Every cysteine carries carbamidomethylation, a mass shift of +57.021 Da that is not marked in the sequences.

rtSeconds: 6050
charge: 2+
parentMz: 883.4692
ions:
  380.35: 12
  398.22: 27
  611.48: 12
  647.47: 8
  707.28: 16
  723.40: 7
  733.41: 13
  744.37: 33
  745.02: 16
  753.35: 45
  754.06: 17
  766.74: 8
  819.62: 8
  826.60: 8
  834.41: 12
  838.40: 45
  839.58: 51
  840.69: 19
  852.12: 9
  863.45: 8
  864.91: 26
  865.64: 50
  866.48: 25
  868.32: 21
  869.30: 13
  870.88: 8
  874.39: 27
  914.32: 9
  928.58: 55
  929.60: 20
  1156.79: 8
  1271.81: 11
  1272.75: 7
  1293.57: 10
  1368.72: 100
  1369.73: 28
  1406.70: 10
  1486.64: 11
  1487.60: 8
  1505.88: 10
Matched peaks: 928.58 = y8; 1156.79 = y10; 1271.81 = y11; 1368.72 = y12; 398.22 = b3; 723.40 = b6; 838.40 = b7; 1293.57 = b11; 647.47 = b11²⁺; 1406.70 = b12; 380.35 = b3-H2O; 744.37 = y13-H2O²⁺ or b13-H2O²⁺; 753.35 = y13²⁺ or b13²⁺; 1505.88 = b13 or y13; 874.39 = precursor-H2O²⁺; 929.60 = y8 isotope; 1272.75 = y11 isotope; 1369.73 = y12 isotope
Peptide: LFHPDLDPMNIIVNK (prob. 99%)
Chemical formula: C81H128N20O22S
Calculated monoisotopic mass: 1764.9233 Da
Precursor mass error: +0.3 ppm
Species: Saccharomyces cerevisiae
Measured neutral mass: 1764.924 Da

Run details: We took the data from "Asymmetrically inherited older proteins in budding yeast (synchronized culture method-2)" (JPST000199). Sample: Saccharomyces cerevisiae. The study seeks yeast proteins whose older copies are preferentially retained by mother cells at division, which may contribute to replicative aging. Virgin G1 cells were grown through one synchronized cycle while newly synthesized proteins were labelled with stable-isotope amino acids; mother and daughter cells were then separated and their proteomes analysed in three datasets, each fractionated. Sample details: run type: fraction series; material: daughter cells; time: one synchronized cell cycle from virgin G1 cells; fraction: 8. The digest was prepared with trypsin. Recorded on LTQ Orbitrap. Low-resolution MS/MS; allow 0.5 m/z on fragment masses.